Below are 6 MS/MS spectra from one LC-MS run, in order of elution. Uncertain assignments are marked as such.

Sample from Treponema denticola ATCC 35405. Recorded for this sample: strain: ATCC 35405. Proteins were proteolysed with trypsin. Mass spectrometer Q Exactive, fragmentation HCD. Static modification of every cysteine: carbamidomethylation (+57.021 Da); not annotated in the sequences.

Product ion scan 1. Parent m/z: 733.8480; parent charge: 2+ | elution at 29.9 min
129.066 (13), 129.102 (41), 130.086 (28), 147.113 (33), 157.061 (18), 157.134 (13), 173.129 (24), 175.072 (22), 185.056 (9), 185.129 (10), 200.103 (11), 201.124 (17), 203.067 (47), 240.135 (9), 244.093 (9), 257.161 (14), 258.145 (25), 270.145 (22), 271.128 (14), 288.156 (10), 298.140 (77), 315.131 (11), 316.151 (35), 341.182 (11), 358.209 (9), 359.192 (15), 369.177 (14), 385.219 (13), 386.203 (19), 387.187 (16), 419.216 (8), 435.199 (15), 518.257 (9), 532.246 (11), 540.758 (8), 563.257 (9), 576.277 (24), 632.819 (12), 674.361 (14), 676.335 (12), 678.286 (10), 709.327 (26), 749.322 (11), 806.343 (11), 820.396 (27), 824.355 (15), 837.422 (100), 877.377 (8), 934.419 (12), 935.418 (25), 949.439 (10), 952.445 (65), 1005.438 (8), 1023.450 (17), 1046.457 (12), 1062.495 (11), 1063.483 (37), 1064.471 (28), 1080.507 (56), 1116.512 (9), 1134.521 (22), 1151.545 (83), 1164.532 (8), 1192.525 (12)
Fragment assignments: 147.113 (y1) | 518.257 (y4) | 674.361 (y5) | 837.422 (y6) | 419.216 (y6++) | 952.445 (y7) | 1080.507 (y8) | 540.758 (y8++) | 1151.545 (y9) | 576.277 (y9++) | 632.819 (y10++) | 676.335 (y11++) | 203.067 (b2) | 316.151 (b3) | 387.187 (b4) | 949.439 (b8) | 1064.471 (b9) | 1192.525 (b10) | 129.102 (y1-H2O) | 130.086 (y1-NH3) | 257.161 (y2-H2O) | 258.145 (y2-NH3) | 385.219 (y3-H2O) | 386.203 (y3-NH3) | 820.396 (y6-NH3) | 935.418 (y7-NH3) | 1062.495 (y8-H2O) | 1063.483 (y8-NH3) | 532.246 (y8-NH3++) | 1134.521 (y9-NH3) | 185.056 (b2-H2O) | 298.140 (b3-H2O) | 369.177 (b4-H2O) | 1046.457 (b9-H2O) | 175.072 (a2) | 288.156 (a3) | 359.192 (a4) | 1164.532 (a10) | 157.134 (int LA-CO) | 173.129 (int SL-CO) | 185.129 (int LA) | 200.103 (int AQ) | 201.124 (int SL) | 244.093 (int QD) | 315.131 (int AQD) | 435.199 (int DYR) | 563.257 (int QDYR)
Interpretation: N[Deamidated]SLAQDYRDQQK - confident
Explained intensity: 84% | Protein match: Cytoplasmic filament protein A (cfpA, Q73PF7) | Observed mass: 1465.681 Da

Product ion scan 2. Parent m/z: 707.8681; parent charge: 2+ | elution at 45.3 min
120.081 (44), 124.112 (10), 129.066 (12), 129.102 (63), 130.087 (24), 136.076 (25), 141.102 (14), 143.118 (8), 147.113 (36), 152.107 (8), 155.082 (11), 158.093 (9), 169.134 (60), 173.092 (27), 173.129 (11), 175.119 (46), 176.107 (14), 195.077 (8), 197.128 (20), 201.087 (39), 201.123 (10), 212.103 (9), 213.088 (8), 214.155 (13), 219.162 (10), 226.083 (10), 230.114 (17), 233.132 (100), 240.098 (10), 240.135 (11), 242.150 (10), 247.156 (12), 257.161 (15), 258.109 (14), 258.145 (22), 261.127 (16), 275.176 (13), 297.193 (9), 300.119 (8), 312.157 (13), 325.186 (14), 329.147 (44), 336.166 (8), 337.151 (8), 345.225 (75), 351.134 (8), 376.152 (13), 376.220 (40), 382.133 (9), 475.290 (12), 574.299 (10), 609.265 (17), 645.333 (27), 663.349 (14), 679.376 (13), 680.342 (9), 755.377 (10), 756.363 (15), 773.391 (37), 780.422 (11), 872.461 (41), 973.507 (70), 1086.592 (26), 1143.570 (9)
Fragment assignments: 175.119 (y1) | 345.225 (y3) | 574.299 (y5) | 645.333 (y6) | 773.391 (y7) | 872.461 (y8) | 973.507 (y9) | 1086.592 (y10) | 201.087 (b2) | 329.147 (b3) | 158.093 (y1-NH3) | 756.363 (y7-NH3) | 663.349 (y12-H2O++) | 173.092 (a2)
Interpretation: AEQLTVQANN[Deamidated]GLR - confident
Explained intensity: 35% | Protein match: HTH cro/C1-type domain-containing protein (TDE_2608, Q73JG7) | Observed mass: 1413.722 Da

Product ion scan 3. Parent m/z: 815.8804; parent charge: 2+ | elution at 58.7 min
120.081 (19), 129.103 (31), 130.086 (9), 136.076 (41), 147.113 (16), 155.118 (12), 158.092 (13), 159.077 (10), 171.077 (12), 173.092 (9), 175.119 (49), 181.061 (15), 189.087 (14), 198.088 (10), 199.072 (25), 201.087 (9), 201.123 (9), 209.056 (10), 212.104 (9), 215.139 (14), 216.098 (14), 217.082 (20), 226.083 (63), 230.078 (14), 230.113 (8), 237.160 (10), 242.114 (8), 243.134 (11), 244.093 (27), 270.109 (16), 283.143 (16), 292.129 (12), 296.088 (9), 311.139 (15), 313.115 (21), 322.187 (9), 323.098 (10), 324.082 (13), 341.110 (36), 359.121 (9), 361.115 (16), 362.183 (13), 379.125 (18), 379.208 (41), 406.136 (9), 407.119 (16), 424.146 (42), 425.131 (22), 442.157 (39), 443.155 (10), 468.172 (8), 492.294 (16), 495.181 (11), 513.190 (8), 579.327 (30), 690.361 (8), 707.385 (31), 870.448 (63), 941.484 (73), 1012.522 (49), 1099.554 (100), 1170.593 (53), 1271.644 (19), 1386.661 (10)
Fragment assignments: 175.119 (y1) | 322.187 (y2) | 379.208 (y3) | 492.294 (y4) | 579.327 (y5) | 707.385 (y6) | 870.448 (y7) | 941.484 (y8) | 1012.522 (y9) | 1099.554 (y10) | 1170.593 (y11) | 1271.644 (y12) | 1386.661 (y13) | 244.093 (b2) | 359.121 (b3) | 158.092 (y1-NH3) | 362.183 (y3-NH3) | 690.361 (y6-NH3) | 226.083 (b2-H2O) | 341.110 (b3-H2O) | 442.157 (b4-H2O) | 513.190 (b5-H2O) | 216.098 (a2) | 159.077 (int AS) | 173.092 (int TA) | 189.087 (int DT-CO) | 199.072 (int DT-H2O) | 201.123 (int SI) | 212.104 (int ASA-H2O) | 217.082 (int DT) | 230.078 (int ND) | 230.113 (int ASA) | 292.129 (int YQ) | 120.081 (imm(F)) | 136.076 (imm(Y))
Interpretation: ENDTASAAYQSIGFR with an M+1 precursor - confident
Explained intensity: 70% | Protein match: Conserved domain protein (TDE_1232, Q73NC3) | Observed mass: 1629.746 Da (M+1 peak)

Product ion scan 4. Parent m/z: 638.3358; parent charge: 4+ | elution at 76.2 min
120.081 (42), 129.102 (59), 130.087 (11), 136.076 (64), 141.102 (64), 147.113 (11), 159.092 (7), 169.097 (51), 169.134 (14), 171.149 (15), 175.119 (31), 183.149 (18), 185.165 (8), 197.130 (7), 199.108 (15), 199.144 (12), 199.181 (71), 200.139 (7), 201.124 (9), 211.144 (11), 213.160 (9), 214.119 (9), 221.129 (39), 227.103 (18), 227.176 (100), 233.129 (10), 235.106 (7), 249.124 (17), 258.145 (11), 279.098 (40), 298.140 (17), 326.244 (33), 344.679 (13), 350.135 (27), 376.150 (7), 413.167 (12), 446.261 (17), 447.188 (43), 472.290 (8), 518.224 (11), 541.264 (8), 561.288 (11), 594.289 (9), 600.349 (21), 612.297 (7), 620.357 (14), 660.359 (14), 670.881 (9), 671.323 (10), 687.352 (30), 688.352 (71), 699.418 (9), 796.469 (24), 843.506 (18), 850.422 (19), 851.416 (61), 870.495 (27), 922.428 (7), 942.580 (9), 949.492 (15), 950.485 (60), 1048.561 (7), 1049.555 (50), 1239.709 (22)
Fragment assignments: 147.113 (y1) | 446.261 (y4) | 561.288 (y5) | 660.359 (y6) | 870.495 (y8) | 169.097 (b2) | 447.188 (b4) | 518.224 (b5) | 129.102 (y1-H2O) | 130.087 (y1-NH3) | 258.145 (y2-H2O) | 141.102 (a2) | 298.140 (int PEA) | 350.135 (int AYD) | 413.167 (int PEAD) | 541.264 (int PEADK) | 612.297 (int PEADKA) | 120.081 (imm(F)) | 136.076 (imm(Y))
Interpretation: [Delta:H(2)C(2)]-AAYDALPEADKAYFKPIVDGLEK - tentative
Observed mass: 2549.314 Da

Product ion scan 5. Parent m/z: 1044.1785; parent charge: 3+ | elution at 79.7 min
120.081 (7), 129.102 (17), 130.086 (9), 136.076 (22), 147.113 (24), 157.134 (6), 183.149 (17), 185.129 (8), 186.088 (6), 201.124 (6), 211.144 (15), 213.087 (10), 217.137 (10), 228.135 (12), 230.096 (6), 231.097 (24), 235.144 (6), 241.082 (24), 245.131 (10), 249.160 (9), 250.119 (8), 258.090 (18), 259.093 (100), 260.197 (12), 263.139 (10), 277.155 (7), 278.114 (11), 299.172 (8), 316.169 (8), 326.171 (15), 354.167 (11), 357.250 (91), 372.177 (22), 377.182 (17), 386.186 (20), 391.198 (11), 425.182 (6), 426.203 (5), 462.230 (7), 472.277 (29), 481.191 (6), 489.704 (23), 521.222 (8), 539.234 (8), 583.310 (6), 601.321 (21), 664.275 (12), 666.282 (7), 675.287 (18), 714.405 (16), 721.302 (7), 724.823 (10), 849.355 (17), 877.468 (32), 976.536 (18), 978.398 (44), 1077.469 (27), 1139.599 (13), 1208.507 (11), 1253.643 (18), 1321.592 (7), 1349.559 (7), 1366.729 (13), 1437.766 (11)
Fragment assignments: 147.113 (y1) | 260.197 (y2) | 357.250 (y3) | 472.277 (y4) | 601.321 (y5) | 714.405 (y6) | 877.468 (y7) | 976.536 (y8) | 1139.599 (y9) | 1253.643 (y10) | 1366.729 (y11) | 1437.766 (y12) | 259.093 (b2) | 372.177 (b3) | 1349.559 (b11) | 675.287 (b11++) | 724.823 (b12++) | 129.102 (y1-H2O) | 130.086 (y1-NH3) | 583.310 (y5-H2O) | 241.082 (b2-H2O) | 354.167 (b3-H2O) | 666.282 (b11-H2O++) | 231.097 (a2) | 157.134 (int LA-CO) | 183.149 (int IP-CO) | 185.129 (int LA) | 186.088 (int GQ) | 211.144 (int IP) | 213.087 (int DP) | 217.137 (int ML-CO) | 228.135 (int LN) | 230.096 (int PC-CO) | 235.144 (int YV-CO) | 245.131 (int ML) | 249.160 (int YI-CO) | 250.119 (int NY-CO) | 258.090 (int PC) | 263.139 (int YV) | 277.155 (int YI) | 278.114 (int NY) | 299.172 (int ALN) | 316.169 (int MLA) | 326.171 (int DPL) | 377.182 (int NYV) | 386.186 (int PCK) | 391.198 (int LNY) | 426.203 (int YVY) | 521.222 (int YIED) | 664.275 (int PCKYD) | 721.302 (int PCKYDG) | 136.076 (imm(Y))
Interpretation: EEIPCKYDGQEVMLALNYVYIEDPLK with an M+1 precursor - confident
Explained intensity: 83% | Protein match: Beta sliding clamp (dnaN, Q73R60) | Observed mass: 3129.514 Da (M+1 peak)

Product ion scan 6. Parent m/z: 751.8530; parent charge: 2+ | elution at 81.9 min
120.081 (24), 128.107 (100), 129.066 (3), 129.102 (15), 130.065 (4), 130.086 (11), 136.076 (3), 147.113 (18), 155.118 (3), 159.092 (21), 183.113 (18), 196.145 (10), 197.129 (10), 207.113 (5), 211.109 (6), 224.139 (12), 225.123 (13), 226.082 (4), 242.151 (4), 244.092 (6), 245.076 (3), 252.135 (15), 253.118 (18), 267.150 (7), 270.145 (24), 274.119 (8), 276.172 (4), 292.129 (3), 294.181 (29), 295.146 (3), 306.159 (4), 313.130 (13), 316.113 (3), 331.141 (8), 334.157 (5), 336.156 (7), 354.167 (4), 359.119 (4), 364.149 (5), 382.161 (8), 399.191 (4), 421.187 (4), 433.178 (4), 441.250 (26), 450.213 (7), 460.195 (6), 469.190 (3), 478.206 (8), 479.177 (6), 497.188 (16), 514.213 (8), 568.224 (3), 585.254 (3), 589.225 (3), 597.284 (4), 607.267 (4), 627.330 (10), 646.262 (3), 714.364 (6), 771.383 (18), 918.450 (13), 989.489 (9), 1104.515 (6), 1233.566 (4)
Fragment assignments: 147.113 (y1) | 294.181 (y2) | 441.250 (y3) | 627.330 (y4) | 714.364 (y5) | 771.383 (y6) | 918.450 (y7) | 989.489 (y8) | 1104.515 (y9) | 1233.566 (y10) | 270.145 (b2) | 399.191 (b3) | 514.213 (b4) | 585.254 (b5) | 129.102 (y1-H2O) | 130.086 (y1-NH3) | 276.172 (y2-H2O) | 252.135 (b2-H2O) | 253.118 (b2-NH3) | 382.161 (b3-NH3) | 497.188 (b4-NH3) | 568.224 (b5-NH3) | 128.107 (a1) | 242.151 (a2) | 226.082 (int NE-H2O) | 244.092 (int NE) | 245.076 (int ED) | 267.150 (int FF-CO) | 274.119 (int SW) | 292.129 (int FGS) | 295.146 (int FF) | 306.159 (int WF-CO) | 313.130 (int GSW-H2O) | 316.113 (int EDA) | 331.141 (int GSW) | 334.157 (int WF) | 359.119 (int NED) | 421.187 (int SWF) | 478.206 (int FGSW) | 120.081 (imm(F)) | 159.092 (imm(W))
Interpretation: [Acetyl]-INEDAFGSWFFK - tentative
Observed mass: 1501.691 Da